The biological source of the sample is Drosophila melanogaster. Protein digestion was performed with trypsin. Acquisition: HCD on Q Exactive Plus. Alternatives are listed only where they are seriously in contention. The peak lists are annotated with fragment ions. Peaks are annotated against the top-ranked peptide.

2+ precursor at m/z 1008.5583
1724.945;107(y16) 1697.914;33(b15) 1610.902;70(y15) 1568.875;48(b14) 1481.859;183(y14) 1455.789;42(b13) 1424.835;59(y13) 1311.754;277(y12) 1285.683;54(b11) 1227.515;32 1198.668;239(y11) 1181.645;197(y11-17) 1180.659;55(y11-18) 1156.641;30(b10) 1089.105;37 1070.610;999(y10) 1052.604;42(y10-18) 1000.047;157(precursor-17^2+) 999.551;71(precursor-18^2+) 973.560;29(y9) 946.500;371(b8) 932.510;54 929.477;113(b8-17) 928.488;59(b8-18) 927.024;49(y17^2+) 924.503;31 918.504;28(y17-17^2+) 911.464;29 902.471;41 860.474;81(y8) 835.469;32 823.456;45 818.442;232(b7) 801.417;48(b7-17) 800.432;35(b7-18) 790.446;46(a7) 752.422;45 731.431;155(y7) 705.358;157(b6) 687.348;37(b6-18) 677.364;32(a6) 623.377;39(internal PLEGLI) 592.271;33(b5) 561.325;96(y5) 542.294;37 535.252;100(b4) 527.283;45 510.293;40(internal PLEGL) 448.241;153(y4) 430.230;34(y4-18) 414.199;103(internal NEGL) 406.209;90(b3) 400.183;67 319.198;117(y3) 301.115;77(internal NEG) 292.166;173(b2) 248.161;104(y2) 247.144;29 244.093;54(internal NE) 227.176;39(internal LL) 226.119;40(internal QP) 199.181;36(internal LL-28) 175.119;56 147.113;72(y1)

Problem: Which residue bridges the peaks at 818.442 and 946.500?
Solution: The gap amounts to 128.058; the matching residue is glutamine (Q) at residue mass 128.059.

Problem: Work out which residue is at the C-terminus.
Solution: Lysine, i.e. K.

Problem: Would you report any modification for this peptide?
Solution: No modifications to list.

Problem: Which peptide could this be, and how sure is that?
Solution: {"YKNEGLLQPLEGLIEATK": "very high, 99%"}

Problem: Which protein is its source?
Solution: Leucine-rich PPR motif-containing protein, mitochondrial (bsf, Q9VJ86), residues 933 to 950.